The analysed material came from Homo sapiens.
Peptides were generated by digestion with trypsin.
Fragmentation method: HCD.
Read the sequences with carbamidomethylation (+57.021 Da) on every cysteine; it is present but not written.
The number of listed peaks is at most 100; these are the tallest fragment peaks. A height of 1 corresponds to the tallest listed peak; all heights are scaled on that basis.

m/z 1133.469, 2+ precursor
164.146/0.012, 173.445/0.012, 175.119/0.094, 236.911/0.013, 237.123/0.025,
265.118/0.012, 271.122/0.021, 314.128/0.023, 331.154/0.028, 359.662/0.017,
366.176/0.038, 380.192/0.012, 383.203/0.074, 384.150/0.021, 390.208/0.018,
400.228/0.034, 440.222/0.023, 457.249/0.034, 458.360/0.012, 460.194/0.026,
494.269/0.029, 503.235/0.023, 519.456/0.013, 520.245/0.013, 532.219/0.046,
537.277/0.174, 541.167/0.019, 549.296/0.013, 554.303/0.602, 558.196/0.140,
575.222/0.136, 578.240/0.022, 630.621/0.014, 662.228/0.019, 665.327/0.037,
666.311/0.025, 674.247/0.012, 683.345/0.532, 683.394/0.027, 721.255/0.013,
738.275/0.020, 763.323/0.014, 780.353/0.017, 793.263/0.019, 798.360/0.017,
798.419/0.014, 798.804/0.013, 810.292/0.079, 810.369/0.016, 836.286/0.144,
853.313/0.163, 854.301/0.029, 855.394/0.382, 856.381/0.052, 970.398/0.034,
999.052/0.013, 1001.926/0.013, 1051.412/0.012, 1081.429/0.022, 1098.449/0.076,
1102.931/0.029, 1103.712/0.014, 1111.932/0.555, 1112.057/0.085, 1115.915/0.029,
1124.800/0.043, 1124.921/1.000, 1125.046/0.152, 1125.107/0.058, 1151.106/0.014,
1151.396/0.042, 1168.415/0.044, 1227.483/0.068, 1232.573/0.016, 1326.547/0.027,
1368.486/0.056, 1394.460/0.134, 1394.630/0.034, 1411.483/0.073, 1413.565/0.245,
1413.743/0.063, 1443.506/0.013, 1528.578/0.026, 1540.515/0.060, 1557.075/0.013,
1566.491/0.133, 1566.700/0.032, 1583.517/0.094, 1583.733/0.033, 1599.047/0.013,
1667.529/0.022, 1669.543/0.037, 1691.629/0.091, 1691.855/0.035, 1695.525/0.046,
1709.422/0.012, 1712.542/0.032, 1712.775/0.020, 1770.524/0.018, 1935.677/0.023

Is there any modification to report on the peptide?
Yes, it bears carbamylation on the N-terminus.

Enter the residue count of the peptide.
The peptide has 19 residues.

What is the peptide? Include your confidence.
#1 (carb)-MREDYDSVEQDGDEPGPQR (prob. 99%)

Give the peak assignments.
175.119 → y1
314.128 → b2-NH3
331.154 → b2
380.192 → internal PGPQ
383.203 → y3-NH3
400.228 → y3
440.222 → y4-NH3
457.249 → y4
460.194 → b3
537.277 → y5-NH3
554.303 → y5
558.196 → b4-NH3
575.222 → b4
683.345 → y6
721.255 → b5-NH3
836.286 → b6-NH3
853.313 → b6
855.394 → y8